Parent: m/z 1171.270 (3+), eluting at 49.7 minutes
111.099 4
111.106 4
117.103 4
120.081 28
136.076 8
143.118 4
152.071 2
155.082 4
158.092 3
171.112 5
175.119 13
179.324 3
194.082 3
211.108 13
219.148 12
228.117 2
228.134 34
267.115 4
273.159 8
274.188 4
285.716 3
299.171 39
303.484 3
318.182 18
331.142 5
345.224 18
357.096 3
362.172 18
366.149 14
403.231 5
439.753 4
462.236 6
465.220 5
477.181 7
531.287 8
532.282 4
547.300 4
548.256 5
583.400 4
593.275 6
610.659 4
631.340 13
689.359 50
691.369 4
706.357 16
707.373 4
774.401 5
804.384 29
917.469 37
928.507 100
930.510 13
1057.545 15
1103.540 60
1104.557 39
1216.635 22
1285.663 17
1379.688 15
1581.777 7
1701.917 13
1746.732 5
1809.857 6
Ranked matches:
- KGIKQVYM[+15.9949]SLPQGEKVQAMYIWIDGTGEGLR - good
PTMs: oxidation on M8
Chemical formula: C157H251N41O46S2
Bond coverage: 11 of 30
From protein: Glutamine synthetase (GLUL, P15104)
Species: Homo sapiens
Residues the ladder does not order: K1-P11, Q12-Q17, A18-M19, G25-T26, G27-E28, G29-L30
Assigned peaks:
1103.540,y10
689.359,y7
299.171,int. VQA
917.469,y9
804.384,y8
1216.635,y11
345.224,y3
1379.688,y12
366.149,int. AMY
175.119,y1
631.340,b11^2+
531.287,y5
136.076,imm. Y
1581.777,y14
331.142,int. QAM
158.092,y1-NH3

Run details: Sample: Homo sapiens. Fragment ions were generated by HCD.